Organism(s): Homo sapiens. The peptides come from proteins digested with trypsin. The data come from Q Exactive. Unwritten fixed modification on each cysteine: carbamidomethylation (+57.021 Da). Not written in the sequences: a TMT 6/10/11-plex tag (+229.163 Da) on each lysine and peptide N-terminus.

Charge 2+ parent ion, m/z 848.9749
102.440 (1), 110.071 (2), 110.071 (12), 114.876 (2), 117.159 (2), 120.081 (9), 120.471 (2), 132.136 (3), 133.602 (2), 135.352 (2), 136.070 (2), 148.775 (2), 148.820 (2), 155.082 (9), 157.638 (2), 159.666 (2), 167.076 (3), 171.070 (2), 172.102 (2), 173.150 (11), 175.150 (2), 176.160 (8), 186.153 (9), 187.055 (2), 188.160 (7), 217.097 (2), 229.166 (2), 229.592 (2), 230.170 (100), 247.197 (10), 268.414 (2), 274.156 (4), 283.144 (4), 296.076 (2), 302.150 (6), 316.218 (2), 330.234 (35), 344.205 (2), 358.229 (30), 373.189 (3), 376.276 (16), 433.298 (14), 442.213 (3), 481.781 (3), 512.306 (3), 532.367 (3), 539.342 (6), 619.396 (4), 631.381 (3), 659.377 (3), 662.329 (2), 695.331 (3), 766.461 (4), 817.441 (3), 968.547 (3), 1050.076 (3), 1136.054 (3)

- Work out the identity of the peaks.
  * 120.081 = F immonium
* 230.170 = intact tag
* 302.150 = internal PGF
* 330.234 = a1
* 358.229 = b1
* 373.189 = internal PGFA
* 376.276 = y1
* 433.298 = y2
* 512.306 = b3
* 532.367 = y3
* 619.396 = y4
* 631.381 = a4
* 659.377 = b4
* 766.461 = y5
* 817.441 = b6

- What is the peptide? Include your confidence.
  {"QPGFASNFSVGK": 0.99}